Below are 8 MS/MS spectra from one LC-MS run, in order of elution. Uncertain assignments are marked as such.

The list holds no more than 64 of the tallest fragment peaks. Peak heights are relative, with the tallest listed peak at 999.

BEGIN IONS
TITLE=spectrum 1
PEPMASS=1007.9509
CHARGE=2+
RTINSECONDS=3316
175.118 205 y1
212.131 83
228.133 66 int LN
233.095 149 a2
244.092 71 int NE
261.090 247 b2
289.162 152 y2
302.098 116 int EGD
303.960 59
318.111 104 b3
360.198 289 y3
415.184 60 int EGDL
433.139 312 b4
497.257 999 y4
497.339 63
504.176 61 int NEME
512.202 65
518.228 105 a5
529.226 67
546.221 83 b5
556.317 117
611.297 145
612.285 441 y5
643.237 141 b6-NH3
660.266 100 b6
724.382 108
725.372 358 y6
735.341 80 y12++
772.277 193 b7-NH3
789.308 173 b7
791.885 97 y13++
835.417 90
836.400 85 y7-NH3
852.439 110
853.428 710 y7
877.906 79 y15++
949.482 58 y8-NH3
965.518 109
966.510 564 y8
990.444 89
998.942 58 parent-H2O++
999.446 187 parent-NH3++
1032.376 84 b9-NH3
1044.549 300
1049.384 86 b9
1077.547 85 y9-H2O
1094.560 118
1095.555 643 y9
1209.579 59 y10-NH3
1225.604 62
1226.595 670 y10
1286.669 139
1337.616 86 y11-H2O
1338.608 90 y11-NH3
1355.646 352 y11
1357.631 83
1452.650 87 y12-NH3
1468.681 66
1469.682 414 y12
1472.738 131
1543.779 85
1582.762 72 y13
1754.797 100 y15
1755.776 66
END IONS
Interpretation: MEGDLNEMEIQLN[Deamidated]HANR
Estimated probability: 95%
Monoisotopic mass: 2013.8884 Da | Bonds covered: 15 of 16 | Precursor neutral mass: 2013.887 Da

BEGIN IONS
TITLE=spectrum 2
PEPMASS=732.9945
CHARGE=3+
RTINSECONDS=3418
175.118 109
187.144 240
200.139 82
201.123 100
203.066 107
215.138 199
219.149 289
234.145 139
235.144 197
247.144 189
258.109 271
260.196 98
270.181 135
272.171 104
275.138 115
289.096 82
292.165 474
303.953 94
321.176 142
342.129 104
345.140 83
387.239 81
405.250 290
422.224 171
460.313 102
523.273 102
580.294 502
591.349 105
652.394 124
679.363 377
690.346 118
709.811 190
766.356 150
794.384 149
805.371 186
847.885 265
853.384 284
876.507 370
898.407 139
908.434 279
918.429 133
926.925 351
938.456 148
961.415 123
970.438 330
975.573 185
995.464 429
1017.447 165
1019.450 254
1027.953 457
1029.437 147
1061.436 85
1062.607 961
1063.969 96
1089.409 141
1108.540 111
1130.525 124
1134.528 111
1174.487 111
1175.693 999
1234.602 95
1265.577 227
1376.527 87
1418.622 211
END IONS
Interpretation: no confident match
Precursor neutral mass: 2195.962 Da

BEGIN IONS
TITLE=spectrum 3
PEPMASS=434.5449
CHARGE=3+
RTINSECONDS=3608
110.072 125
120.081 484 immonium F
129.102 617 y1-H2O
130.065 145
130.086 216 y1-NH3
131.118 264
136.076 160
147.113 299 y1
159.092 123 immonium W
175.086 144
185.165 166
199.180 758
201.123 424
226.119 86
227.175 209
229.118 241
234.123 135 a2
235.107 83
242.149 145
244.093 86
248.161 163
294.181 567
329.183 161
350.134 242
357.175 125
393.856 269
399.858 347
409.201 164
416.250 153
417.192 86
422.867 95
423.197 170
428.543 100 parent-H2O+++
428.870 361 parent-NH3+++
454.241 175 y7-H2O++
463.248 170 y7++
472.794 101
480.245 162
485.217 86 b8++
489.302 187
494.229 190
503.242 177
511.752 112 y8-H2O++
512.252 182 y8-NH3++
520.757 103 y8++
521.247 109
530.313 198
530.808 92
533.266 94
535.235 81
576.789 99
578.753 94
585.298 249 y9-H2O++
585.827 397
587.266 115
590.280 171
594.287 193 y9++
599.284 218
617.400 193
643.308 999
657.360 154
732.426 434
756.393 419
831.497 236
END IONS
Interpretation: NFDKILAEWK and a calcium ion in place of two protons (+37.947 Da), position not fixed by the fragments
Estimated probability: 90%
Precursor neutral mass: 1300.613 Da

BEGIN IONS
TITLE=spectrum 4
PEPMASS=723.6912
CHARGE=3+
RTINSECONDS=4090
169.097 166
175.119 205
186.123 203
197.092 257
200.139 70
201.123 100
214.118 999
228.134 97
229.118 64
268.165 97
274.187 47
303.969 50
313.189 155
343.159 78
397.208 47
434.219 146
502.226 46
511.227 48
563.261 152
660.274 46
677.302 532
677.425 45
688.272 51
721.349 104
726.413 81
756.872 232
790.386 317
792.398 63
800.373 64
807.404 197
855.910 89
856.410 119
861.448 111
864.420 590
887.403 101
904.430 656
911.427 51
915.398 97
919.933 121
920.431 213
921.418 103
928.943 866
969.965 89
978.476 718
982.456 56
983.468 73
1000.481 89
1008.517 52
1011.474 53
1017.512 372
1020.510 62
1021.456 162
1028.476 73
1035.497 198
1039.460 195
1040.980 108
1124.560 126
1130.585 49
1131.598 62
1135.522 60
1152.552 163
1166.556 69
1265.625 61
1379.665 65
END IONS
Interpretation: unassigned
Precursor neutral mass: 2168.052 Da

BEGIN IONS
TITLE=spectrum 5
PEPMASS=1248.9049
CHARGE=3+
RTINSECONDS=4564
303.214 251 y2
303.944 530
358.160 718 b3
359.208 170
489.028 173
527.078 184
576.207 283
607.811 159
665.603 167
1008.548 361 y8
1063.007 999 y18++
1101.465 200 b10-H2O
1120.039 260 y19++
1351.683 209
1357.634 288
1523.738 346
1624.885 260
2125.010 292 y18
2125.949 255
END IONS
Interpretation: IDEVSC[Carbamidomethyl]DNVSISWNPPEYDGGC[Carbamidomethyl]QISNYIVEKR at M+1
Estimated probability: 55%
Precursor neutral mass: 3743.693 Da (M+1 peak)

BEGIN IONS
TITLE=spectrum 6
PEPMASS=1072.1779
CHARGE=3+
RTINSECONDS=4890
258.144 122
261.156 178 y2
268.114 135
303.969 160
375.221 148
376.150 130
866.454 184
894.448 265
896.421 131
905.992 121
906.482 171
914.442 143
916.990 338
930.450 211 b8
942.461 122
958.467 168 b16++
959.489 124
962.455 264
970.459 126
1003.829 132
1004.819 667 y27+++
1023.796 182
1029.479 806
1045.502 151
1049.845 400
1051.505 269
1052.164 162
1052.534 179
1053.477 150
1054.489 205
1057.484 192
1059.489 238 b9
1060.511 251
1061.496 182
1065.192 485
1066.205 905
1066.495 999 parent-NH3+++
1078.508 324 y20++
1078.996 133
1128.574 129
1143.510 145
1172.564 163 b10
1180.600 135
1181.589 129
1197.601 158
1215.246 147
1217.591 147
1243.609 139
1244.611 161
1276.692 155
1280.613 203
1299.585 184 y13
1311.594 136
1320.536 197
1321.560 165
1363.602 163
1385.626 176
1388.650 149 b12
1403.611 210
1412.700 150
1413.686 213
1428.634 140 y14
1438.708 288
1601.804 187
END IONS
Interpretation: SDLSRELEEISERLEEAGGATSAQIEMNK, carrying a sodium ion in place of a proton (+21.982 Da) at an undetermined site
Estimated probability: 40%
Precursor neutral mass: 3213.512 Da

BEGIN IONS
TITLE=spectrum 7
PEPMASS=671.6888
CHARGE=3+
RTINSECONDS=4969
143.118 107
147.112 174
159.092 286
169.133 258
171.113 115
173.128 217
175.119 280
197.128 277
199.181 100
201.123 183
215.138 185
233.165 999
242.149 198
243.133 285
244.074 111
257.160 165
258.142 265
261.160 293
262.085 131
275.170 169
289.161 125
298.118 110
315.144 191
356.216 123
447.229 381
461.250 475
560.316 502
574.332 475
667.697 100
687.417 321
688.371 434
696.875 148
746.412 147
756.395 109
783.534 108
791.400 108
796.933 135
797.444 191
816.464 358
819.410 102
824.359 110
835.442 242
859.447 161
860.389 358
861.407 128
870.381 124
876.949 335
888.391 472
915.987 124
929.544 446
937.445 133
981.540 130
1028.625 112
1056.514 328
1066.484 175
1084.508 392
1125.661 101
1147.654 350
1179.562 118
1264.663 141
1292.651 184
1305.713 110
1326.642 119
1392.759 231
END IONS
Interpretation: not identified
Precursor neutral mass: 2012.045 Da

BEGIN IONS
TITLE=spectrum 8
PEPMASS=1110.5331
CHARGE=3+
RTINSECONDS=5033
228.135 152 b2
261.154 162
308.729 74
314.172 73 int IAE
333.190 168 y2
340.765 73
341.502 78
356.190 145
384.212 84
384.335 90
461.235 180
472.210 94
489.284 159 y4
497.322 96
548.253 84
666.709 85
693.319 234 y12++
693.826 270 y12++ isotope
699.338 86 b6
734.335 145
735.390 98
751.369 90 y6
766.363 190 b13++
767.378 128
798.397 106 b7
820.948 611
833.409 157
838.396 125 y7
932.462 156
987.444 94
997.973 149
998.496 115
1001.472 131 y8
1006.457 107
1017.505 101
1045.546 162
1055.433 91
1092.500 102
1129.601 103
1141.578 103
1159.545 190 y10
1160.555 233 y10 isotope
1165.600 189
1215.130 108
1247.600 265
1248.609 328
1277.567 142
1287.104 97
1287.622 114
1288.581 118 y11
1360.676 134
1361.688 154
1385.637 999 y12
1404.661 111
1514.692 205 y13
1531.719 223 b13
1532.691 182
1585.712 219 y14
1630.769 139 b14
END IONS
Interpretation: NINEDIVKVDFEDVIAEPEGTYSFDGVWK at M+1
Estimated probability: 99%
Monoisotopic mass: 3327.5823 Da | Bonds covered: 15 of 28 | From protein: Caveolin-3 (Cav3, P51637) | Precursor neutral mass: 3328.577 Da (M+1 peak)

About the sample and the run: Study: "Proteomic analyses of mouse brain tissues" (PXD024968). The sample comes from Mus musculus. The study examines brain proteome changes in a creatine transporter (Slc6a8) knockout mouse model of creatine transporter deficiency and the effect of intranasal dodecyl creatine ester treatment. Label-free proteomics was done on cortex, hippocampus, cerebellum, brain stem and muscle from wild-type, vehicle-treated knockout and treated knockout mice (8 per group). This run set holds vehicle-treated knockout and wild-type mice. Enzymatic digestion was performed using trypsin. Fragmentation: HCD; instrument: Q Exactive HF.